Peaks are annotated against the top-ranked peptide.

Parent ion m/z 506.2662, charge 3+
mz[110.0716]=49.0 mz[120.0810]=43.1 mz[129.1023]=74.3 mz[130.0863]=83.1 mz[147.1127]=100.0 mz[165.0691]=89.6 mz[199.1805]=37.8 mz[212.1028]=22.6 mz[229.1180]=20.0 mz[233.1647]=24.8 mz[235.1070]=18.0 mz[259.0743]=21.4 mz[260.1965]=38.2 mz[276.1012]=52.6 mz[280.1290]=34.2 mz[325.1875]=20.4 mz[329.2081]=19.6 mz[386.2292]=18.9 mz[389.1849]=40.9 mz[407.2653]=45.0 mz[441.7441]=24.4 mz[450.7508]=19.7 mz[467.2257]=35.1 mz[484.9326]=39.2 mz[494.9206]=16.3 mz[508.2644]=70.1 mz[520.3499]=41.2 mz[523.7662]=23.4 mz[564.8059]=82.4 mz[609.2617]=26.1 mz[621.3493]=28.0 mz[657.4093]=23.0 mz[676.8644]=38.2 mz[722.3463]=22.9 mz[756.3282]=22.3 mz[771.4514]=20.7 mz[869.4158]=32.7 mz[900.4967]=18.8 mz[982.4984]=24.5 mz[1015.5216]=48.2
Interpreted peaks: 147.1127 y1 | 260.1965 y2 | 407.2653 y3 | 520.3499 y4 | 657.4093 y5 | 329.2081 y5^2+ | 771.4514 y6 | 386.2292 y6^2+ | 900.4967 y7 | 450.7508 y7^2+ | 1015.5216 y8 | 508.2644 y8^2+ | 564.8059 y9^2+ | 621.3493 y10^2+ | 276.1012 b2 | 389.1849 b3 | 129.1023 y1-H2O | 130.0863 y1-NH3 | 441.7441 y7-H2O^2+ | 676.8644 y11-NH3^2+ | 212.1028 b2-CH4SO | 259.0743 b2-NH3 | 325.1875 b3-CH4SO | 484.9326 prec-CH4SO^3+ | 229.1180 int LD | 110.0716 immonium H | 120.0810 immonium F
Candidate: M(+15.99)QLLDENHLFIK
Certainty: very high, 99%
Elemental formula: C68H109N17O20S; Monoisotopic mass: 1515.7756 Da; Error: +0.8 ppm; Intensity explained: 73%; Source protein: DET1 homolog (DET1, Q7L5Y6); Taxon: Homo sapiens

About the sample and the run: Sample species: Homo sapiens. Digestion: trypsin. Tandem mass spectra were obtained by HCD.